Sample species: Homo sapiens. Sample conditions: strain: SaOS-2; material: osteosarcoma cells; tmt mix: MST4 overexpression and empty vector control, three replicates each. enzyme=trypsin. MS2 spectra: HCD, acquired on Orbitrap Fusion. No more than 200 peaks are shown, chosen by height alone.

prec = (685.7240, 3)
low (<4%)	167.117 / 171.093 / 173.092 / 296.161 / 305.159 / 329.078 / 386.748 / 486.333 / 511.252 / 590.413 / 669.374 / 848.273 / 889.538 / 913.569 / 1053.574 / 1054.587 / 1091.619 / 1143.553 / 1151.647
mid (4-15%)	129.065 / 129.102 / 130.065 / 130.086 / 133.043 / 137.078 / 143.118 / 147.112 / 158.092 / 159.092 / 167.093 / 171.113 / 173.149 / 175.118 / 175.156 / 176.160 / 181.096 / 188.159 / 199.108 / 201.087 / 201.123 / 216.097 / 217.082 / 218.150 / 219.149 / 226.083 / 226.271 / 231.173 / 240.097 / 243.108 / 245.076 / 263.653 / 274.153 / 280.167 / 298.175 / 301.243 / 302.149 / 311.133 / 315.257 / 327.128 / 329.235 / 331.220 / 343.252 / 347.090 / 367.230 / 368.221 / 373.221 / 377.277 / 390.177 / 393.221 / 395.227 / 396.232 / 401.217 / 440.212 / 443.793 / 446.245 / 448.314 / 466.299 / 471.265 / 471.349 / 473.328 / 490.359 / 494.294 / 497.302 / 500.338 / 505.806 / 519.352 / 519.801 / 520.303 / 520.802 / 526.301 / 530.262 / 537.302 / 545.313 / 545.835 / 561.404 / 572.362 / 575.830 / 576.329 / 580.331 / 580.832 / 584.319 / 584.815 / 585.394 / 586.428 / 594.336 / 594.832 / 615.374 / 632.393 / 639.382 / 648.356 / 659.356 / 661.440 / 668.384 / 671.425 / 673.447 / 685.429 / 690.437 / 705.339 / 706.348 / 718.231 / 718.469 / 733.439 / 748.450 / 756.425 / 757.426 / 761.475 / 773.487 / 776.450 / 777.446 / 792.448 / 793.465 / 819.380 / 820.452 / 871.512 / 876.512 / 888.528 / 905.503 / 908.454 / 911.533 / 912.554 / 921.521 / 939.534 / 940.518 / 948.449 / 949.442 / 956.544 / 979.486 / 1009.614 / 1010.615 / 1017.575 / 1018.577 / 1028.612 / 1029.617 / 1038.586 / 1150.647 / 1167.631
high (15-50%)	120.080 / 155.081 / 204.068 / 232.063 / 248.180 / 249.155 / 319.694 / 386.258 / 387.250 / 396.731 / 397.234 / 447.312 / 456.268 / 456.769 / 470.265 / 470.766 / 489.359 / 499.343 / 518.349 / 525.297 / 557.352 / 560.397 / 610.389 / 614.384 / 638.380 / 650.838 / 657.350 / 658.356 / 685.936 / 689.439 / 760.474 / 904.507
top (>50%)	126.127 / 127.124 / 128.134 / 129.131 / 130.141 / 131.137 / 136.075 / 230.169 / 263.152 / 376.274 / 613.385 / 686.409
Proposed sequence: [+229.1629]-TH[+57.0215]LPGFVEQAEALK[+229.1629], good, 90%
Mods: a TMT 6/10/11-plex tag on the N-terminus, carbamidomethylation on H2 and a TMT 6/10/11-plex tag on K14; Molecular formula: C88[13C]8H153N21[15N]2O26; Mass error: -3.1 ppm; Neutral mass: 2054.150 Da
Explained peaks: 376.274 is y1, 489.359 is y2, 560.397 is y3, 689.439 is y4, 760.474 is y5, 888.528 is y6, 1017.575 is y7, 331.220 is b1, 525.297 is b2, 263.152 is b2 2+, 638.380 is b3, 319.694 is b3 2+, 368.221 is b4 2+, 792.448 is b5, 396.731 is b5 2+, 470.265 is b6 2+, 1038.586 is b7, 519.801 is b7 2+, 1167.631 is b8, 584.319 is b8 2+, 648.356 is b9 2+, 471.349 is y2-H2O, 671.425 is y4-H2O, 871.512 is y6-NH3, 921.521 is b6-H2O, 497.302 is a2, 610.389 is a3, 302.149 is PGF internal, 401.217 is PGFV internal, 530.262 is PGFVE internal, 120.080 is immonium F, 230.169 is intact tag, 126.127 is reporter ion, 127.124 is reporter ion, 128.134 is reporter ion, 129.131 is reporter ion, 130.141 is reporter ion, 131.137 is reporter ion, 231.173 is intact tag M+1, 263.653 is b2 2+ M+1, 377.277 is y1 M+1, 397.234 is b5 2+ M+1, 470.766 is b6 2+ M+1, 471.265 is b6 2+ M+2, 490.359 is y2 M+1, 520.303 is b7 2+ M+1, 520.802 is b7 2+ M+2, 526.301 is b2 M+1, 561.404 is y3 M+1, 639.382 is b3 M+1, 690.437 is y4 M+1, 761.475 is y5 M+1, 889.538 is y6 M+1, 1018.577 is y7 M+1